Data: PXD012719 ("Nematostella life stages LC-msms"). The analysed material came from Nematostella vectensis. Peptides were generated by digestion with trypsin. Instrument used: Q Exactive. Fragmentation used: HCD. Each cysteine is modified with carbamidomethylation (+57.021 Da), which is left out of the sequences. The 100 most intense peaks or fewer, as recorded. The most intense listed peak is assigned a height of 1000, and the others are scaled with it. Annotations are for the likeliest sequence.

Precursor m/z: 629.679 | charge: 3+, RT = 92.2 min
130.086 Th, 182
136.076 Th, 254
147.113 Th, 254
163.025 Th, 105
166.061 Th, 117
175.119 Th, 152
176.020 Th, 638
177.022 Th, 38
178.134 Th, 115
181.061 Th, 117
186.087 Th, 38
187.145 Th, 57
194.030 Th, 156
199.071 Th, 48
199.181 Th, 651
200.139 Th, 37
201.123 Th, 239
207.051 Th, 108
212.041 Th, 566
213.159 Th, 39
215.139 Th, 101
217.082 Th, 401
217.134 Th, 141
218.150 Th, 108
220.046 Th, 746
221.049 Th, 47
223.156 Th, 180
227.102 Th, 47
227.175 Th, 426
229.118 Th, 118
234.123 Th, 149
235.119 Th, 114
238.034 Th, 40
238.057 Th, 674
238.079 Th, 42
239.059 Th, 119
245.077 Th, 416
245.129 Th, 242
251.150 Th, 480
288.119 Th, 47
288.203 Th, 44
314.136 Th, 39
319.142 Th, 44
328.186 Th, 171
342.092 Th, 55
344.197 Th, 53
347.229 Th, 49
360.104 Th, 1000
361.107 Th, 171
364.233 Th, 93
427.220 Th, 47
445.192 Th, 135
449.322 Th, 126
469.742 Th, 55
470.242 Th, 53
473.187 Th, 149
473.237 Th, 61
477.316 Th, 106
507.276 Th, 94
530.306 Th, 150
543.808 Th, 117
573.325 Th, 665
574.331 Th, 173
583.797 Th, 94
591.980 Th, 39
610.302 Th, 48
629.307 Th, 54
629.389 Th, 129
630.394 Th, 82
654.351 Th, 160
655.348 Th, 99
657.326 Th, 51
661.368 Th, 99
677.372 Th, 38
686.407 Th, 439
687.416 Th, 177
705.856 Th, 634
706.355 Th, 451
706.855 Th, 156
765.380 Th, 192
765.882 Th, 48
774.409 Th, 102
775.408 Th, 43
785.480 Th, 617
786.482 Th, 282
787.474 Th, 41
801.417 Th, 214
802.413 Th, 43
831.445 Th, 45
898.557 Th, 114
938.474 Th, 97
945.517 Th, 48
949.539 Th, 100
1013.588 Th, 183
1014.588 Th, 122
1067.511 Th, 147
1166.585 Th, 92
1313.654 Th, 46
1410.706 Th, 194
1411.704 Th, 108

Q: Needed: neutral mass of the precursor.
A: M = (m/z − 1.00728) × 3 = 1886.015 Da.

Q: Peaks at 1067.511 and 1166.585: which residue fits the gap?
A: Delta = 99.074; match: valine (V) (residue mass 99.068).

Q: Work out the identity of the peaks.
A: 147.113 y1, 218.150 y2, 507.276 y5, 654.351 y6, 801.417 y7, 938.474 y8, 469.742 y8^2, 1067.511 y9, 1166.585 y10, 583.797 y10^2, 1313.654 y11, 657.326 y11^2, 1410.706 y12, 705.856 y12^2, 591.980 y15^3, 227.175 b2, 477.316 b4, 949.539 b8, 543.808 b9^2, 130.086 y1-NH3, 200.139 y2-H2O, 201.123 y2-NH3, 765.380 y13-H2O^2, 199.181 a2, 449.322 a4, 344.197 internal PFV, 364.233 internal ILH, 473.237 internal PFVE, 610.302 internal PFVEH, 470.242 y8^2+i, 706.355 y12^2+i, 706.855 y12^2+2i, 765.882 y13-H2O^2+i, 802.413 y7+i, 1411.704 y12+i

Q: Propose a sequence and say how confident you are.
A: {"IILHPFVEHFFSTTAK": "99%"}